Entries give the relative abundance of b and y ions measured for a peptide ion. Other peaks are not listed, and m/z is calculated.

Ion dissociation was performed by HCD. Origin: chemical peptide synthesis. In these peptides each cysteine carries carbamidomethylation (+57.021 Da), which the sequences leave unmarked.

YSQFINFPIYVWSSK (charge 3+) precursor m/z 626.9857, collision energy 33
147.113[16] y1+
234.145[12] y2+
251.103[11] b2+
321.177[32] y3+
379.161[16] b3+
490.266[15] y8++
507.256[70] y4+
526.230[18] b4+
606.325[43] y5+
753.357[18] b6+
769.388[100] y6+
882.472[28] y7+
900.425[17] b7+
979.525[75] y8+

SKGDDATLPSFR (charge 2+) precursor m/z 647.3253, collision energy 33
175.119[24] y1+
216.134[19] b2+
273.156[4] b3+
322.187[8] y2+
388.183[8] b4+
409.219[2] y3+
503.210[6] b5+
506.272[42] y4+
560.269[2] b11++
574.247[5] b6+
603.809[14] y11++
619.356[14] y5+
675.294[3] b7+
720.404[19] y6+
788.378[5] b8+
791.441[33] y7+
885.431[5] b9+
906.468[25] y8+
1021.495[14] y9+
1078.516[100] y10+

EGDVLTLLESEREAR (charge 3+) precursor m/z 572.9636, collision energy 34
175.119[16] y1+
187.071[3] b2+
246.156[20] y2+
266.154[4] y4++
302.098[10] b3+
374.191[6] y6++
438.712[6] y7++
495.254[21] y8++
531.300[3] y4+
551.796[28] y9++
602.320[100] y10++
658.862[84] y11++
708.396[10] y12++
747.374[2] y6+
765.910[9] y13++
794.420[9] y14++
989.501[2] y8+

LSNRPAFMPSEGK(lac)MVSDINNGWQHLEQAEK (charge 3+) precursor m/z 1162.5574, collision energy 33
147.113[26] y1+
201.123[10] b2+
276.155[15] y2+
347.193[24] y3+
471.267[24] b4+
475.251[19] y4+
604.294[33] y5+
639.357[7] b6+
644.311[5] b12++
717.378[31] y6+
727.345[12] y12++
744.369[24] b13++
783.887[11] y13++
786.426[36] b7+
809.889[15] b14++
854.437[51] y7+
859.424[7] b15++
884.916[6] y15++
917.466[100] b8+
934.450[14] y16++
960.453[8] b17++
982.495[21] y8+
1101.551[23] b10+
1168.575[8] y9+
1225.596[29] y10+
1230.594[35] b11+
1285.103[8] y22++
1287.615[41] b12+
1339.639[23] y11+
1453.682[36] y12+
1487.731[35] b13+
1566.766[11] y13+
1618.772[19] b14+
1717.840[12] b15+
1768.825[30] y15+
1867.893[9] y16+
1919.899[12] b17+

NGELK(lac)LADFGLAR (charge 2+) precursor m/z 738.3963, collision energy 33
172.072[27] b2+
175.119[16] y1+
246.156[4] y2+
301.114[53] b3+
359.240[2] y3+
414.198[12] b4+
416.262[11] y4+
531.801[4] y9++
563.330[55] y5+
614.314[4] b5+
678.357[24] y6+
749.394[70] y7+
862.478[100] y8+
1062.594[63] y9+
1175.678[38] y10+
1304.721[4] y11+
1361.742[1] y12+

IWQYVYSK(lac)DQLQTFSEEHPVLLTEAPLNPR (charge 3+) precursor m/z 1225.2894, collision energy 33
175.119[30] y1+
272.172[42] y2+
300.171[47] b2+
386.215[9] y3+
428.229[55] b3+
591.293[19] b4+
596.352[31] y5+
667.389[35] y6+
897.479[28] y8+
975.010[9] y17++
1010.563[20] y9+
1025.534[8] y18++
1089.563[9] y19++
1123.647[18] y10+
1146.105[8] y20++
1210.134[25] y21++
1267.648[16] y22++
1319.768[100] y12+
1411.222[29] y24++
1456.827[25] y13+
1492.754[45] y25++
1585.870[14] y14+
1801.944[16] y16+

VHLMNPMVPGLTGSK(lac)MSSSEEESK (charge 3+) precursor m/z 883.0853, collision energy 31
147.113[16] y1+
234.145[31] y2+
237.135[28] b2+
298.155[3] b5++
346.681[17] b6++
350.219[27] b3+
363.187[14] y3+
461.736[3] b8++
481.259[9] b4+
492.230[15] y4+
507.208[3] y9++
538.773[1] b10++
595.302[74] b5+
607.266[2] y10++
621.273[11] y5+
645.839[1] b12++
674.349[1] b13++
692.355[10] b6+
708.305[11] y6+
717.865[1] b14++
729.817[3] y13++
786.359[1] y14++
795.337[22] y7+
814.870[1] y15++
817.923[1] b15++
823.395[36] b7+
863.396[69] y16++
882.369[57] y8+
912.930[5] y17++
922.464[100] b8+
926.960[1] b17++
1013.409[54] y9+
1019.516[1] b9+
1026.977[1] y19++
1076.538[6] b10+
1078.513[2] b20++
1189.622[6] b11+
1213.525[13] y10+
1300.557[12] y11+
1357.579[24] y12+
1458.626[13] y13+
1628.732[1] y15+
1634.839[1] b15+
1725.785[14] y16+
1765.880[1] b16+

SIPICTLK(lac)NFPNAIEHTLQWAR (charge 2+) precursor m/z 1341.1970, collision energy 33
175.119[12] y1+
201.123[4] b2+
246.156[9] y2+
298.176[8] b3+
411.260[3] b4+
432.235[12] y3+
560.294[12] y4+
673.378[9] y5+
718.376[5] y12++
774.426[17] y6+
911.485[30] y7+
948.989[4] y15++
1005.531[4] y16++
1040.527[26] y8+
1153.611[15] y9+
1224.648[10] y10+
1254.141[4] b21++
1338.691[5] y11+
1435.744[100] y12+
1582.812[29] y13+
1641.867[3] b14+
1696.855[29] y14+
1896.972[15] y15+

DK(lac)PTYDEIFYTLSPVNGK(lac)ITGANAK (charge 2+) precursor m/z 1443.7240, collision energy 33
147.113[10] y1+
316.150[18] b2+
332.193[24] y3+
460.251[25] y5+
561.299[54] y6+
674.383[30] y7+
921.384[24] b7+
931.521[22] y9+
1034.468[16] b8+
1045.564[24] y10+
1181.536[15] b9+
1241.685[100] y12+
1328.717[55] y13+
1542.849[35] y15+

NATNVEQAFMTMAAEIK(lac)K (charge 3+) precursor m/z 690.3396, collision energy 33
147.113[22] y1+
186.087[26] b2+
287.135[10] b3+
347.229[95] y2+
401.178[9] b4+
431.739[2] y7++
460.313[44] y3+
500.246[29] b5+
589.356[34] y4+
629.289[10] b6+
660.393[71] y5+
731.430[100] y6+
757.348[12] b7+
828.385[43] b8+
862.470[49] y7+
963.518[68] y8+
975.453[18] b9+
1094.558[30] y9+
1106.494[4] b10+
1207.541[3] b11+
1241.627[10] y10+
1312.664[5] y11+
1440.723[1] y12+

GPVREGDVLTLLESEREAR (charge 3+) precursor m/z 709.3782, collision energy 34
155.081[23] b2+
175.119[71] y1+
246.156[78] y2+
254.150[4] b3+
266.154[30] y4++
374.191[24] y6++
375.199[7] y3+
410.251[7] b4+
512.775[10] b10++
602.320[9] y10++
708.396[38] y12++
711.342[44] b7+
747.374[7] y6+
765.910[5] y13++
794.420[22] y14++
810.410[25] b8+
858.942[30] y15++
876.468[17] b16++
923.495[94] b9+
940.989[53] b17++
989.501[10] y8+
1024.542[100] b10+
1137.626[14] b11+
1379.753[8] b13+
1595.828[8] b15+